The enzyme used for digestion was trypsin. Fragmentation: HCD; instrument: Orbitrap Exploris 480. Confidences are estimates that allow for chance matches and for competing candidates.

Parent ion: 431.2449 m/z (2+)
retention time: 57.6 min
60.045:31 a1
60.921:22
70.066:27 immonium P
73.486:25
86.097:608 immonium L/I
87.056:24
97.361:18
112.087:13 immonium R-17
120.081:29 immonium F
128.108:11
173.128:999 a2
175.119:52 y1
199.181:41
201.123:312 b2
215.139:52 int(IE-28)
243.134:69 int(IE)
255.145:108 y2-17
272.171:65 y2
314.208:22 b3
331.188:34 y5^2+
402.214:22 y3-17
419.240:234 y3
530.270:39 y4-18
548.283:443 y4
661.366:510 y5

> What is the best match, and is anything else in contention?
SLIEFPR - 99%

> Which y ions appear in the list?
y1, y2, y3, y4 and y5.

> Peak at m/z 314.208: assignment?
m/z 314.208 = b3; the first 3 residues (SLI), charge 1+.

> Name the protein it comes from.
Acyl-CoA dehydrogenase (Pden_2840, A1B5Y0), residues 446 to 452.